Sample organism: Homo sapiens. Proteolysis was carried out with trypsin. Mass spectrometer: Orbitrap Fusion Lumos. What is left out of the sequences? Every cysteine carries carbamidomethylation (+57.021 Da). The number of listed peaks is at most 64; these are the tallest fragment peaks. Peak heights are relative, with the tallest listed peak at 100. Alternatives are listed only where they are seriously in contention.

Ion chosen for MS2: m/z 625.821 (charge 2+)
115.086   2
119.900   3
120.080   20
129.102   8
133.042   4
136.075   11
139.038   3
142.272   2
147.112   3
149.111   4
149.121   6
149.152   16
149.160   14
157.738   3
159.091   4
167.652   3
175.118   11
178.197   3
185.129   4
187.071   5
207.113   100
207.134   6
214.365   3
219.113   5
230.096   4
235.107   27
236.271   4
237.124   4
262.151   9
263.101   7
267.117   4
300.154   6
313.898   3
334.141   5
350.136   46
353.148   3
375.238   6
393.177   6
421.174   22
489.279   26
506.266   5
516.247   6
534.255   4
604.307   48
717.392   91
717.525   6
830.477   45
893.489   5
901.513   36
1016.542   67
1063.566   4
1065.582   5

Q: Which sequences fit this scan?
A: SFDALLDNLSR
Estimated confidence: 0.99

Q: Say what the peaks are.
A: imm(F) (120.080); y1 (175.118); internal AL (185.129); internal DA (187.071); a2 (207.113); b2 (235.107); y2 (262.151); internal FD (263.101); internal DAL (300.154); internal FDA (334.141); b3 (350.136); y3 (375.238); a4 (393.177); b4 (421.174); y4 (489.279); a5 (506.266); b5-18 (516.247); b5 (534.255); y5 (604.307); y6 (717.392); y7 (830.477); y8 (901.513); y9 (1016.542)

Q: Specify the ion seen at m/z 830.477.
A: The peak at m/z 830.477 belongs to y7, i.e. the last 7 residues (LLDNLSR), charge 1+.